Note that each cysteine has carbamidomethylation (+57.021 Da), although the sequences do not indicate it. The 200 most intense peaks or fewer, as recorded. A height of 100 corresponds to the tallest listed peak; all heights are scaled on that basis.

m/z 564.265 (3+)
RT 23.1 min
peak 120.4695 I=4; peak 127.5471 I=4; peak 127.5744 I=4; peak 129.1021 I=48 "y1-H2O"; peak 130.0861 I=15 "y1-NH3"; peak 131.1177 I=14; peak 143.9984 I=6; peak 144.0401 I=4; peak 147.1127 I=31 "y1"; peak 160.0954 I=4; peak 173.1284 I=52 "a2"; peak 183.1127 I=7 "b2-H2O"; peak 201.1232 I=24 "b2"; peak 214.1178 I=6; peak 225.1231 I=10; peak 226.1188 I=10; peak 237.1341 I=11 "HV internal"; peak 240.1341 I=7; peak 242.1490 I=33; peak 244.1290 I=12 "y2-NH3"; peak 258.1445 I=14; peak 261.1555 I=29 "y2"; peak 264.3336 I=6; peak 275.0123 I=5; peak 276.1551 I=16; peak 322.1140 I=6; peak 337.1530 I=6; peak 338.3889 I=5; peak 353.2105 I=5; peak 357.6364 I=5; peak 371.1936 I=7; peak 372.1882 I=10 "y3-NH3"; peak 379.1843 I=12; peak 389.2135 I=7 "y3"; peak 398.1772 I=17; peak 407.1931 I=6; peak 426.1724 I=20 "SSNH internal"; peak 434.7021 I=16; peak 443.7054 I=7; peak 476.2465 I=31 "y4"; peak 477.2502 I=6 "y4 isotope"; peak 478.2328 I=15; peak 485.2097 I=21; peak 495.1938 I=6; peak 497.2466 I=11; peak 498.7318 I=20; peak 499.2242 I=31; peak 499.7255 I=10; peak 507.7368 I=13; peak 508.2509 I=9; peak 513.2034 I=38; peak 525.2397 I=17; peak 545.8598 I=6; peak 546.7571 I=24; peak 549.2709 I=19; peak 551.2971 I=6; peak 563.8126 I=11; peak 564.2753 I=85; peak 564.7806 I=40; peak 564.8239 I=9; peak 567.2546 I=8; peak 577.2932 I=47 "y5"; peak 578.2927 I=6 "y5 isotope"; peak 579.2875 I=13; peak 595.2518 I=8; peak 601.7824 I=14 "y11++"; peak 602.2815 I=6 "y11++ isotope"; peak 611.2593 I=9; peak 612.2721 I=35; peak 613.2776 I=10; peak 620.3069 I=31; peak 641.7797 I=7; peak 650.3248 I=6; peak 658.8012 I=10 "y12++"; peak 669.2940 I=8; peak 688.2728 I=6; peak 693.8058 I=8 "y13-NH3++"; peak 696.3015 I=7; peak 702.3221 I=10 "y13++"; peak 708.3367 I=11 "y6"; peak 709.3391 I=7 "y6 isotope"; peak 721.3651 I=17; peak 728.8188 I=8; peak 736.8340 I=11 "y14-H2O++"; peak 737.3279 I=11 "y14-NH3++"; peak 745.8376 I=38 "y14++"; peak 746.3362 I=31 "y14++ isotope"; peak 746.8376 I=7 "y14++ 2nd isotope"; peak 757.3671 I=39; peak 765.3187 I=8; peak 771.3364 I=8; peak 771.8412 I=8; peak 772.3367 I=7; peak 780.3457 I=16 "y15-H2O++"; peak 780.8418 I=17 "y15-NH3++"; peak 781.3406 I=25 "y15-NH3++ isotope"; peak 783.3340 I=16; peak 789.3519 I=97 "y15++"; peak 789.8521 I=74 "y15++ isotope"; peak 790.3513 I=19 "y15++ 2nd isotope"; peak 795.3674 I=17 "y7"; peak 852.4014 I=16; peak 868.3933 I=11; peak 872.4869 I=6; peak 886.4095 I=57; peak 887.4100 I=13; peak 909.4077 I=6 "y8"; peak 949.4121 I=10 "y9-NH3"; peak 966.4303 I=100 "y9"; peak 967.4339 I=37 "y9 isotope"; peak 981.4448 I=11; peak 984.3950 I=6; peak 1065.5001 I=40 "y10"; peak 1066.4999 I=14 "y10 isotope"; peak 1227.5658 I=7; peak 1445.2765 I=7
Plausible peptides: {"ISSSNHVGNSMTSQNK": "very strong, 99%"}
Modified residues: none
Calculated monoisotopic mass: 1689.7740 Da
Matched intensity: 49%
Precursor neutral mass: 1689.773 Da

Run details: For digestion, trypsin was used. Spectra were acquired on Orbitrap Fusion.